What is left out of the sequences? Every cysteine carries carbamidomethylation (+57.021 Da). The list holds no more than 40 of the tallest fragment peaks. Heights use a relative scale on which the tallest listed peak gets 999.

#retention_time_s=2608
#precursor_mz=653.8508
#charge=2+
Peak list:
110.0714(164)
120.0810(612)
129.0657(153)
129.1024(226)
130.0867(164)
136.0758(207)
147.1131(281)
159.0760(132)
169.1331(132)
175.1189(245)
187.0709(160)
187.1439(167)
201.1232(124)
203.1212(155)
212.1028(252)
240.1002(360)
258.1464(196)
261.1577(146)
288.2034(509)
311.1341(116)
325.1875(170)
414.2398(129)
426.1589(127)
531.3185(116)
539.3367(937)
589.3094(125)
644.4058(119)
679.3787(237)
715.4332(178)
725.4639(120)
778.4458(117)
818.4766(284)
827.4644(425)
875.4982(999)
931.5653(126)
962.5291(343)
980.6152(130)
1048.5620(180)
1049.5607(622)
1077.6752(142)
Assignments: 175.12: y1 | 288.20: y2 | 679.38: y5 | 778.45: y6 | 875.50: y7 | 962.53: y8 | 1049.56: y9 | 258.15: b3 | 136.08: immonium Y
Suggested sequence: SGLSSPVYIDLR (firm, 99%)
Mods: none; Calculated mass: 1305.6929 Da; Bond coverage: 7 of 11; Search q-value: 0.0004; Neutral mass: 1305.687 Da; Order not fixed by the main ion series: S1-L3, Y8-D10

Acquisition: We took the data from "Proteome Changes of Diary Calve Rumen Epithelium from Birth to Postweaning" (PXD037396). The origin of the sample is Bos taurus. Sample conditions: strain: Holstein; material: rumen epithelium. Cleavage enzyme: trypsin. MS/MS on Q Exactive HF, fragmentation by HCD.